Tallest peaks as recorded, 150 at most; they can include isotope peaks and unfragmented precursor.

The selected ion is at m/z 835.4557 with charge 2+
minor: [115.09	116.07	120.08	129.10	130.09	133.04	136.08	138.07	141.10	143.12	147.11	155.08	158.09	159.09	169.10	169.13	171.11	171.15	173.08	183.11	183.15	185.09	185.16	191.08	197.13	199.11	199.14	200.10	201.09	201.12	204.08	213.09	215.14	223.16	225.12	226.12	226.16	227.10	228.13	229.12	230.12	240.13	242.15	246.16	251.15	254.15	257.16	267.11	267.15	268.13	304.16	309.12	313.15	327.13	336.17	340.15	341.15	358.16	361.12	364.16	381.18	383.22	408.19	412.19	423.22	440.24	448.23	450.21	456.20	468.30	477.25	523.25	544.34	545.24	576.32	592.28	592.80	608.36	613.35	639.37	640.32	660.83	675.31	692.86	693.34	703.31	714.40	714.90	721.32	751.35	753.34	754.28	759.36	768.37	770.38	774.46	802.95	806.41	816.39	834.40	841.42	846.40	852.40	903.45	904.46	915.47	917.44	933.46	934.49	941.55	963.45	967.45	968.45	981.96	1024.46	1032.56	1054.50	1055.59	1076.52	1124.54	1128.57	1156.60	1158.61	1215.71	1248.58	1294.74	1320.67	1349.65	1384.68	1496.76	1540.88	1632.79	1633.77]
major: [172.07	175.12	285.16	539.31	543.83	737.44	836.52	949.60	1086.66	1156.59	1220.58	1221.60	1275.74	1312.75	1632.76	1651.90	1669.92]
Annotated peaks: y1 (175.12), y2 (246.16), y3 (383.22), y4 (440.24), y5 (539.31), y7 (737.44), y9 (949.60), y10 (1086.66), y10^2+ (543.83), y11 (1215.71), y11^2+ (608.36), y12 (1312.75), y13^2+ (714.40), y14 (1540.88), b3 (358.16), b6 (721.32), b8 (933.46), b9 (1032.56), y1-17 (158.09), y4-17 (423.22), y12-18 (1294.74), b2-18 (225.12), b3-18 (340.15), b6-18 (703.31), b7-18 (816.39), b8-18 (915.47), a2 (215.14), p (1669.92), internal PEH (364.16), internal PEHL (477.25), internal PEHLV (576.32), y13^2+ iso1 (714.90)
Match: ELDPEHLVVVVGHAR, firm
Chemical formula: C74H120N22O22
Calculated mass: 1668.8948 Da
Bond coverage: 13 of 14
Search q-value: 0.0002
Source protein: Bifunctional protein GlmU (glmU, A0ABY3ZA39)
Position in protein: 46-60
Taxon: Streptomyces rimosus
Measured neutral mass: 1668.897 Da
Residues whose order the peaks leave open: L7-V8

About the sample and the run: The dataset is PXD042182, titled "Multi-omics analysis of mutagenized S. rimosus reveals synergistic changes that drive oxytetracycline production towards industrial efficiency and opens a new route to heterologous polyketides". The material is from Streptomyces rimosus subsp. rimosus. Recorded for this sample: material: cells. The peptides result from digestion with trypsin. Acquired on Q Exactive HF. The peak lists were processed by MaxQuant, which moves fragments of known charge to their 1+ m/z.